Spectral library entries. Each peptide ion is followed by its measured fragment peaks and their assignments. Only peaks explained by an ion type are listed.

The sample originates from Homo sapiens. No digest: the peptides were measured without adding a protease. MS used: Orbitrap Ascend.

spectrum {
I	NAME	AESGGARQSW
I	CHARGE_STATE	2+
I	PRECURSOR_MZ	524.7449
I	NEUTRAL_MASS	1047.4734
#m/z	INTENSITY %	ion
159.092	4	immonium W
173.092	25	a2
201.087	13	b2
205.097	6	y1
270.109	2	b3-18
288.119	3	b3
292.131	4	y2
415.698	4	y8-18(2+)
424.705	4	y8(2+)
515.739	2	p-18(2+)
516.234	4	p-17(2+)
576.289	7	y4
647.328	6	y5
704.350	11	y6
757.360	4	b8
761.371	26	y7
830.390	4	y8-18
844.393	9	b9
848.402	100	y8
959.433	3	y9-18
}
Match probability: 99%

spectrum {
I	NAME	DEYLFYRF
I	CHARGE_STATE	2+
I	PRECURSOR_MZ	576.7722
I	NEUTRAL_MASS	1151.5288
#m/z	INTENSITY %	ion
120.081	9	immonium F
136.076	39	immonium Y
166.086	3	y1
217.082	42	a2
227.066	1	b2-18
233.165	3	LF-28 internal
245.077	38	b2
249.160	11	YL-28 internal
261.160	1	LF internal
277.155	4	YL internal
283.145	2	FY-28 internal
305.161	4	y2-17
311.138	1	FY internal
322.188	6	y2
390.130	3	b3-18
408.140	21	b3
467.242	4	y3-18
468.224	3	y3-17
485.251	29	y3
521.224	1	b4
580.326	2	LFYR internal
632.320	100	y4
745.404	79	y5
908.468	80	y6
987.458	2	b7
1019.504	2	y7-18
}
Match probability: 99%

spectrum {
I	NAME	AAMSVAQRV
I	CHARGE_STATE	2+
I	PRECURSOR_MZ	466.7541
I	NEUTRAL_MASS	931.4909
#m/z	INTENSITY %	ion
115.087	9	a2
143.082	3	b2
274.188	3	y2
343.143	4	b4-18
395.717	3	y7(2+)
402.245	9	y3
473.283	58	y4
572.352	33	y5
641.372	3	y6-18
659.321	3	b7
659.384	100	y6
772.411	7	y7-18
790.425	40	y7
}
Match probability: 99%